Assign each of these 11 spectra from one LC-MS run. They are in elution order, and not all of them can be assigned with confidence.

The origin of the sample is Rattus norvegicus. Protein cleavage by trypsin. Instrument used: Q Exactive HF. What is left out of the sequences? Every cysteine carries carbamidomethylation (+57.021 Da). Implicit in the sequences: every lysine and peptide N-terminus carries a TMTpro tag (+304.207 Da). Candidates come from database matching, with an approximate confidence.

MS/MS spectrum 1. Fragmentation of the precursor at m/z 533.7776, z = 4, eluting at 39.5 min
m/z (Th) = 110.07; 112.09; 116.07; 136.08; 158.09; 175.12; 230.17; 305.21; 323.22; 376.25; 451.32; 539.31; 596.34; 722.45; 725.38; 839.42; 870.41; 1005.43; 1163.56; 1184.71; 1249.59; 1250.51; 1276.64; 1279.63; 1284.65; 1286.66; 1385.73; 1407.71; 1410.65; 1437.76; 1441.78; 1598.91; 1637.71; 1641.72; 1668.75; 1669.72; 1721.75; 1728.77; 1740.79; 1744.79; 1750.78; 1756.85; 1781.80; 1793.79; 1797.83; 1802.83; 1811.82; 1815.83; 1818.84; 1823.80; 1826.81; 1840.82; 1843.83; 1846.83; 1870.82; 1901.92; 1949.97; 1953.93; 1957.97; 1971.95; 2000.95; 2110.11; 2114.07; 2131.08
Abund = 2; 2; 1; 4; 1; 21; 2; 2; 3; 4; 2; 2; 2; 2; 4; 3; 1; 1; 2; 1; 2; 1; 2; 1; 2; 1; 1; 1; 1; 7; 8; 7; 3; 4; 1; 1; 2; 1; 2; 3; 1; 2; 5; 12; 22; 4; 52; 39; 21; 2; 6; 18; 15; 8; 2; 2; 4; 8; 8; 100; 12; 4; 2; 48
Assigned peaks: none
Call: not identified

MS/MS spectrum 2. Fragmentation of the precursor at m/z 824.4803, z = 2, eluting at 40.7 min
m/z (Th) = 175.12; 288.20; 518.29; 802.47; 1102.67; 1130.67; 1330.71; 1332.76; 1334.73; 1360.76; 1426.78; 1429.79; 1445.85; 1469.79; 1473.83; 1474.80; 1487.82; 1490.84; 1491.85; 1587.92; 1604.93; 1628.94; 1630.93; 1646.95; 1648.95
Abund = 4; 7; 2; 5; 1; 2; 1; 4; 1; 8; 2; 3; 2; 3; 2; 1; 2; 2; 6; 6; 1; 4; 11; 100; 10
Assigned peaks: 175.12 (y1 +R) | 288.20 (y2 +L) | 518.29 (y4 +TE) | 1130.67 (b4) | 1360.76 (b6 +TE) | 1473.83 (b7 +L) | 1102.67 (a4) | 1332.76 (a6) | 1445.85 (a7)
Call: EKIETELR, carrying a sodium ion in place of a proton (+21.982 Da) at an undetermined site
Reliability: about even, 40%

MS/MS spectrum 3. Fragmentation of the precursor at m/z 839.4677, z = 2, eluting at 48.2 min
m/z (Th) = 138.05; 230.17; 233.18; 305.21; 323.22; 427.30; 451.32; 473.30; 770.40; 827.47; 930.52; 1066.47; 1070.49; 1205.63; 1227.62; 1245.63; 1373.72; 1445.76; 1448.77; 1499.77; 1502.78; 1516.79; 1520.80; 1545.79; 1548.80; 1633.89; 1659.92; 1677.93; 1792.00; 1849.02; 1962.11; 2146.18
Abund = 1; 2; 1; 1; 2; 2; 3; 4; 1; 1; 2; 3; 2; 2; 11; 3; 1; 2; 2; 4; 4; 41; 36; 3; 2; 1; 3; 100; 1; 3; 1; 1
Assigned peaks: none
Call: none found

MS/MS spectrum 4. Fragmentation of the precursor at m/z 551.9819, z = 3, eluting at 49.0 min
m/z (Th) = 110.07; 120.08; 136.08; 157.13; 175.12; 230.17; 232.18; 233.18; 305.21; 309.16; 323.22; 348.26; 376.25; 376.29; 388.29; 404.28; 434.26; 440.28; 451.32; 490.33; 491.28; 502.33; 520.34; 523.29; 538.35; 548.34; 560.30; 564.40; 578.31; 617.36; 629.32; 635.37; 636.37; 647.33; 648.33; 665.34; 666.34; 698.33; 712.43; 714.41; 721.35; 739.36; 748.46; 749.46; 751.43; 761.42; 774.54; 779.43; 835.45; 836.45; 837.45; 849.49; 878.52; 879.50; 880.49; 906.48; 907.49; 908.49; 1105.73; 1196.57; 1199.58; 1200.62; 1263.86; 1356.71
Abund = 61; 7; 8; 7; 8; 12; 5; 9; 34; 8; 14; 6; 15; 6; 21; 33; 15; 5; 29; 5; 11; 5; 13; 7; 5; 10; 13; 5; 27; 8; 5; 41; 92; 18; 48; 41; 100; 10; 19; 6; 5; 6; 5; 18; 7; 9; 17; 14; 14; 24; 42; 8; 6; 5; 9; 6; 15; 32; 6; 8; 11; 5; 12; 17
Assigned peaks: 451.32 (y1 +K) | 520.34 (y2 +S(-h2o)) | 635.37 (y3 +D) | 748.46 (y4 +I) | 434.26 (b1 +E) | 491.28 (b2 +G) | 578.31 (b3 +S) | 665.34 (b4 +S) | 835.45 (b6 +IG) | 906.48 (b7 +A) | 502.33 (y2-18) | 617.36 (y3-18) | 560.30 (b3-18) | 647.33 (b4-18) | 305.21 (whole tag)
Call: EGSSIGAIDS(-h2o)K
Reliability: more likely than not, 80%
Also possible: EGSSIGAID(-h2o)SK (less likely, 5%)
Positional isomers that this scan does not fully resolve.

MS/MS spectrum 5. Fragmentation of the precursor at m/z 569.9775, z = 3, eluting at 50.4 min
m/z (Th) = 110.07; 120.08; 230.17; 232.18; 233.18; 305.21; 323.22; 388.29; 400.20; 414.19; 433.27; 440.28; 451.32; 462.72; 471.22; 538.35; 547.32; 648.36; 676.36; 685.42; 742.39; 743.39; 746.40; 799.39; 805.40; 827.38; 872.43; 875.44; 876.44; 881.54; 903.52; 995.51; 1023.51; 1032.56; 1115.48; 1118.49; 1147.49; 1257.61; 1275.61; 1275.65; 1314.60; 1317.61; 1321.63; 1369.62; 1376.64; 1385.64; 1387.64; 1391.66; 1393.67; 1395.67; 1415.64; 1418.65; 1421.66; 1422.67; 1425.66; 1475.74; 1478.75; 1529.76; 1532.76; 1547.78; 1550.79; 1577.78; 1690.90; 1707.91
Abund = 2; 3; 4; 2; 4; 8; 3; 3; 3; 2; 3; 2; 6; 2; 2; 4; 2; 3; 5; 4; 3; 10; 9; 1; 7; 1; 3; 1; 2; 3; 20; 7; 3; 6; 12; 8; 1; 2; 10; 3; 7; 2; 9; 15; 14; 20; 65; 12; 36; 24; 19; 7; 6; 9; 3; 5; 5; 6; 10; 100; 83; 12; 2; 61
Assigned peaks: 451.32 (y1 +K) | 538.35 (y2 +S) | 685.42 (y3 +F) | 881.54 (y5 +PV) | 1032.56 (y6 +E(na)) | 1275.65 (y8 +NE) | 433.27 (b1 +Q) | 547.32 (b2 +N) | 676.36 (b3 +E) | 827.38 (b4 +E(na)) | 1023.51 (b6 +PV) | 1257.61 (b8 +FS) | 648.36 (a3) | 799.39 (a4) | 995.51 (a6) | 1707.91 (precursor) | 120.08 (imm(F)) | 305.21 (whole tag)
Call: QNEEPVFSK with a sodium ion in place of a proton (+21.982 Da) (unlocalised)
Reliability: about even, 40%

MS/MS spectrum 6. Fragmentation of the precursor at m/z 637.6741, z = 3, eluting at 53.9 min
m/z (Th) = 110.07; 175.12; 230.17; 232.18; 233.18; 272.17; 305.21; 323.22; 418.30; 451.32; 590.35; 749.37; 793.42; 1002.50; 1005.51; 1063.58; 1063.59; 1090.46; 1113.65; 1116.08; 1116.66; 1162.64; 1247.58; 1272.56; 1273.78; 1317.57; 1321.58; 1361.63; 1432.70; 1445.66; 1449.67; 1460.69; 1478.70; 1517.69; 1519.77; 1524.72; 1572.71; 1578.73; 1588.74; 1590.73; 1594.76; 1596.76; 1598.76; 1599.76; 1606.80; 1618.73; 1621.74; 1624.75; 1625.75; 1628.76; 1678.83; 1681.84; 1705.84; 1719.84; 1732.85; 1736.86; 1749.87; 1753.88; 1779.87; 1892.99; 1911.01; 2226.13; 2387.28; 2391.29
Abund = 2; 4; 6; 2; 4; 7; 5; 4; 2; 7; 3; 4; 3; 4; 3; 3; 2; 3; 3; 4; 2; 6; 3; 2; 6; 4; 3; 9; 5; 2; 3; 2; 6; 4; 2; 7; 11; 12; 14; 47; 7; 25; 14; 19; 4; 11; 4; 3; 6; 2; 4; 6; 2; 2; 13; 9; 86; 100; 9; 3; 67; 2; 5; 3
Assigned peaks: 451.32 (y1 +K) | 1063.58 (y6) | 1162.64 (y7 +V) | 1519.77 (y11) | 749.37 (b5) | 1247.58 (b9) | 1361.63 (b10 +N) | 1460.69 (b11 +V) | 1432.70 (a11) | 1911.01 (precursor) | 305.21 (whole tag)
Call: SGNGEVTFENVK and a sodium ion in place of a proton (+21.982 Da), position not fixed by the fragments
Reliability: about even, 40%

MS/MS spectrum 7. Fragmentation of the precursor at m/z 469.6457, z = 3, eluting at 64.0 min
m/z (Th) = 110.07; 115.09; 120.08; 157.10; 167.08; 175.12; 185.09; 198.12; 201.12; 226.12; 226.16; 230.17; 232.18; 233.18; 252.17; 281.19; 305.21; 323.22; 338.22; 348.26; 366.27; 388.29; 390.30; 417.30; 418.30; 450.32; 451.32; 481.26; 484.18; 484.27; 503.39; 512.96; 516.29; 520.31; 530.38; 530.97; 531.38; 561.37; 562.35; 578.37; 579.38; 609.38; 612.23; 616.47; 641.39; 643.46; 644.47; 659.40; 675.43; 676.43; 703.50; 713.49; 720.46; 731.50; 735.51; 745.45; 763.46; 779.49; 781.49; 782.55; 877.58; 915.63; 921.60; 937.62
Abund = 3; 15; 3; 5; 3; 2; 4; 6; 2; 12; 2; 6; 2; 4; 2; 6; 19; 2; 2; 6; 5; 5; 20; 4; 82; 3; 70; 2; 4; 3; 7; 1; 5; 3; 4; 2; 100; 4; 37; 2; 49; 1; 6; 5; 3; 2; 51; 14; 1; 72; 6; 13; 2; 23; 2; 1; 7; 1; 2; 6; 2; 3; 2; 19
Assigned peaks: 451.32 (y1 +K) | 226.16 (y1^2+) | 579.38 (y2 +Q) | 676.43 (y3 +P) | 763.46 (y4 +S) | 418.30 (b1 +I) | 531.38 (b2 +I) | 644.47 (b3 +L) | 731.50 (b4 +S) | 561.37 (y2-18) | 562.35 (y2-17) | 659.40 (y3-17) | 745.45 (y4-18) | 713.49 (b4-18) | 390.30 (a1) | 503.39 (a2) | 616.47 (a3) | 703.50 (a4) | 157.10 (SP-28 internal) | 167.08 (SP-18 internal) | 185.09 (SP internal) | 198.12 (PQ-28 internal) | 201.12 (LS internal) | 226.12 (PQ internal) | 305.21 (whole tag)
Call: IILSPQK
Reliability: more likely than not, 70%
Also possible: ILISPGAK (less likely, 25%)
The evidence is split between these peptides.

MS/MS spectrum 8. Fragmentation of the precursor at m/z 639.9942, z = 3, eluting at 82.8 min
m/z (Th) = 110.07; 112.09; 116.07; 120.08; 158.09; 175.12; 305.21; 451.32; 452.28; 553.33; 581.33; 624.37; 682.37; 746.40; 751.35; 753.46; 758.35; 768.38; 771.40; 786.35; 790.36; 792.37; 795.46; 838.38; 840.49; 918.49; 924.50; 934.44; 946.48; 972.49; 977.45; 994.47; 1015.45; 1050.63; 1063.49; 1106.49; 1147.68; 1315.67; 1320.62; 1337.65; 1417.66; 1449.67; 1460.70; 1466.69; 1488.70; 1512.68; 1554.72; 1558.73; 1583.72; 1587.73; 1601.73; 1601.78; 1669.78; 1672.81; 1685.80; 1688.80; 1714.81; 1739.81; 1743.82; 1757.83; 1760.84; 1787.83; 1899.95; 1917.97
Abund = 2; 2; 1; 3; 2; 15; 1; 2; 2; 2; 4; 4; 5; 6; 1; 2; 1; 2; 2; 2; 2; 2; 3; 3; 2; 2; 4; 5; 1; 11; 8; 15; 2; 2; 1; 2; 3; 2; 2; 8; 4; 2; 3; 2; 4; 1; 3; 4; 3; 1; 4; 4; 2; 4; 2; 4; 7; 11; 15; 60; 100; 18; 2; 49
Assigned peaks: 175.12 (y1 +R) | 746.40 (y7) | 994.47 (y9 +PE(na)) | 1337.65 (y12 +TLE) | 1466.69 (y13 +E) | 452.28 (b1 +F) | 581.33 (b2 +E) | 682.37 (b3 +T) | 795.46 (b4 +L) | 924.50 (b5 +E) | 1417.66 (b9) | 1488.70 (b10 +A) | 1601.78 (b11 +L) | 1672.81 (b12 +A) | 158.09 (y1-17) | 977.45 (y9-17) | 1106.49 (y10-17) | 1320.62 (y12-17) | 1449.67 (y13-17) | 553.33 (a2) | 1460.70 (a10) | 1917.97 (precursor) | 112.09 (imm(R-17)) | 120.08 (imm(F)) | 305.21 (whole tag)
Call: FETLEPEMNALAAR with a sodium ion in place of a proton (+21.982 Da); the site is not settled
Reliability: highly likely, 90%
Protein: Spectrin beta chain, non-erythrocytic 2 (Sptbn2, Q9QWN8) | Location: 894-907

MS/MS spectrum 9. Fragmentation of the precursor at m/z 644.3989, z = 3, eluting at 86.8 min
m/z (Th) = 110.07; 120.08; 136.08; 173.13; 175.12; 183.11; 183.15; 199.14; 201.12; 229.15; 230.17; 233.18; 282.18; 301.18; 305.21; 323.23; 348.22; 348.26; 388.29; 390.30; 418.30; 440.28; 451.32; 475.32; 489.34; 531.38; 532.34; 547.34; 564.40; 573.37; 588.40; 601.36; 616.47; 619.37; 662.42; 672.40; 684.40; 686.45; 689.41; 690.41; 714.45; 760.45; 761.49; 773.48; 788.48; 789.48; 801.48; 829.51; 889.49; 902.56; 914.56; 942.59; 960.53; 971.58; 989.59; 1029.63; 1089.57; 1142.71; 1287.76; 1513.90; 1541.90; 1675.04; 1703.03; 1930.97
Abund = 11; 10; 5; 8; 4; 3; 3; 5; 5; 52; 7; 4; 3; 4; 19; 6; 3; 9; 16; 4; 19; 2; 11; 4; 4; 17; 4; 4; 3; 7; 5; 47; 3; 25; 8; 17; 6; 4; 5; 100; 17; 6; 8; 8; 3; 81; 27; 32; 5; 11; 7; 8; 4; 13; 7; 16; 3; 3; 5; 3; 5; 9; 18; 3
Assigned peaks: 229.15 (y2 +PL) | 829.51 (y5 +E(-h2o)GK) | 942.59 (y6 +L) | 1029.63 (y7 +S) | 1142.71 (y8 +I) | 1513.90 (y13) | 418.30 (b1 +L) | 475.32 (b2 +G) | 532.34 (b3 +G) | 619.37 (b4 +S) | 690.41 (b5 +A) | 789.48 (b6 +V) | 902.56 (b7 +I) | 989.59 (b8 +S) | 1703.03 (b12) | 601.36 (b4-18) | 672.40 (b5-18) | 971.58 (b8-18) | 390.30 (a1) | 662.42 (a5) | 761.49 (a6) | 1675.04 (a12) | 173.13 (IS-28 internal) | 183.11 (IS-18 internal) | 201.12 (IS internal) | 714.45 (LE(-h2o)GK internal) | 305.21 (whole tag)
Call: LGGSAVISLE(-h2o)GKPL
Reliability: highly likely, 85%
Molecular formula: C76[13C]14H153N17[15N]4O24 | Bonds covered: 10 of 13 | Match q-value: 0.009 | Protein: Cofilin-1 (Cfl1, P45592) | Location: 153-166

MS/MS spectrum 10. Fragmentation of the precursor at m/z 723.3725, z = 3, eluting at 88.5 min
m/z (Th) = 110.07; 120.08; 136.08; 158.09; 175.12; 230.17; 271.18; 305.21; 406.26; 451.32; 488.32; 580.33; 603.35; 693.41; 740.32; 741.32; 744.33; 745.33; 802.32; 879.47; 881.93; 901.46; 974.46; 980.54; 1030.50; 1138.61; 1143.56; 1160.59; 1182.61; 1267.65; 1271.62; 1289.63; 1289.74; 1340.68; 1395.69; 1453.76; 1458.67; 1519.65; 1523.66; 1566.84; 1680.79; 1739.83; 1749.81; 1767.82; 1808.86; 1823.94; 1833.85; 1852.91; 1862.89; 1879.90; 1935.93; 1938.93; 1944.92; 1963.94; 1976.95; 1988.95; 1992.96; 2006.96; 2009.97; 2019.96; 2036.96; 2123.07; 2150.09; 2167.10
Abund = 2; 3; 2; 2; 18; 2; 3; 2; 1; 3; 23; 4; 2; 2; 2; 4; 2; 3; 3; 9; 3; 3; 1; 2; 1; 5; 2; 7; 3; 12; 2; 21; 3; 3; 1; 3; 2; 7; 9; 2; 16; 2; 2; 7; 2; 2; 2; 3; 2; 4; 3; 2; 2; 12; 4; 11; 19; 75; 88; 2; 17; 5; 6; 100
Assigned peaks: 175.12 (y1 +R) | 488.32 (y4 +SIL) | 603.35 (y5 +D) | 980.54 (y8 +YTL) | 1138.61 (y10 +GT) | 1289.63 (y11 +E(na)) | 881.93 (y16^2+) | 406.26 (b1 +T) | 580.33 (b3 +SS) | 693.41 (b4 +I) | 879.47 (b6 +AD) | 1030.50 (b7 +E(na)) | 1680.79 (b13) | 1767.82 (b14 +S) | 158.09 (y1-17) | 271.18 (y2-17) | 1271.62 (y11-18) | 1458.67 (y13-17) | 1749.81 (b14-18) | 1862.89 (b15-18) | 1739.83 (a14) | 136.08 (imm(Y)) | 305.21 (whole tag)
Call: TSSIADEGTYTLDSILR with a sodium ion in place of a proton (+21.982 Da); the site is not settled
Reliability: highly likely, 90%
Protein: Unconventional myosin-Va (Myo5a, Q9QYF3) | Location: 1623-1639

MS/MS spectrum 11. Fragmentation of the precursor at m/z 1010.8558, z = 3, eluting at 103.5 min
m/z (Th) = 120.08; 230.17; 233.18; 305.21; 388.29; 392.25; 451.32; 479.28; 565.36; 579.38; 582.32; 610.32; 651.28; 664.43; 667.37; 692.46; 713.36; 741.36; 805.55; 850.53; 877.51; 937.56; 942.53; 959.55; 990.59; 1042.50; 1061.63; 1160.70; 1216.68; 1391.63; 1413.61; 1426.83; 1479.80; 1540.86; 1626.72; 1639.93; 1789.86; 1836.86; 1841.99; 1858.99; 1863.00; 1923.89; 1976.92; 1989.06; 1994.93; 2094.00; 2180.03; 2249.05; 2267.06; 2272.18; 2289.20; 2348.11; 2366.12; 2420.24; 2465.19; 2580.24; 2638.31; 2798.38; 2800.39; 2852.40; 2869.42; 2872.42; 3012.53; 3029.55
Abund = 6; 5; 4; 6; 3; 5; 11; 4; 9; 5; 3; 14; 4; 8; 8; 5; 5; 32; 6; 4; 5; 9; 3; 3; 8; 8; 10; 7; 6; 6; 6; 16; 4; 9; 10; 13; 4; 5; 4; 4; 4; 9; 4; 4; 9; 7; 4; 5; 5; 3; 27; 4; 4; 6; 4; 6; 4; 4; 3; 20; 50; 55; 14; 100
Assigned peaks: none
Call: none found